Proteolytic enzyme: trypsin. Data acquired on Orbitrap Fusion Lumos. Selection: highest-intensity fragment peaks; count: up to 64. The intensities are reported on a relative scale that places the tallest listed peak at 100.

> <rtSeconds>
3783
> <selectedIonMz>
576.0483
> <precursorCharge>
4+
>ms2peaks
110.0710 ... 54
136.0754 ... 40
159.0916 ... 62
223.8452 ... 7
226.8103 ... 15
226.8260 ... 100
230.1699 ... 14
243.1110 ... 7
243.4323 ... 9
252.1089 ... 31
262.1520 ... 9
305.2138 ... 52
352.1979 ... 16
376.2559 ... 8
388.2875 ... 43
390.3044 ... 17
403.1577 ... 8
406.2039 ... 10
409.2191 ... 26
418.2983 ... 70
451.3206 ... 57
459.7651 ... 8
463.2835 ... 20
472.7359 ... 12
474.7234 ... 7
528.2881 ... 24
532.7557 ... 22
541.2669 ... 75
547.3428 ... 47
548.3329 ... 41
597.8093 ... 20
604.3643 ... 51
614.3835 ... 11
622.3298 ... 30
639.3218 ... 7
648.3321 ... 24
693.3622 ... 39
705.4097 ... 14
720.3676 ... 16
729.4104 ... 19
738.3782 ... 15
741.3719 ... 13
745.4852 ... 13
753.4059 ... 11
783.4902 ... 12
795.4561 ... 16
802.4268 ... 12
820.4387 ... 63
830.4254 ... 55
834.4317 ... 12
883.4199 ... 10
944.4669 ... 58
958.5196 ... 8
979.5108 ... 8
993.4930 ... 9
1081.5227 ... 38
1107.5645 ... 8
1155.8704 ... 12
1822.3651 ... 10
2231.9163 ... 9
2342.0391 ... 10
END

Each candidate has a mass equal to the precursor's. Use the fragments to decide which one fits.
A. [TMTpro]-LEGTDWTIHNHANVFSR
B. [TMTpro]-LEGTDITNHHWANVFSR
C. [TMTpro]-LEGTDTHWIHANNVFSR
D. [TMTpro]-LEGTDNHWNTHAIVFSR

The answer is [TMTpro]-LEGTDWTIHNHANVFSR, option A. Matches (b and y ions) = 18 for A, 10 for B, 11 for C and 8 for D.

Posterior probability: 0.99
Annotation: y2 (262.1520); y3 (409.2191); y5 (622.3298); y6 (693.3622); y7 (830.4254); y8 (944.4669); y8^2 (472.7359); y9 (1081.5227); y9^2 (541.2669); y10^2 (597.8093); y11^2 (648.3321); y12^2 (741.3719); b1 (418.2983); b2 (547.3428); b3 (604.3643); b4 (705.4097); b5 (820.4387); b7 (1107.5645); y9-NH3^2 (532.7557); y11-H2O^2 (639.3218); b5-H2O (802.4268); a1 (390.3044); internal HN (252.1089); internal TIH (352.1979); internal TDW (403.1577); imm(H) (110.0710); imm(W) (159.0916); cleaved tag (305.2138)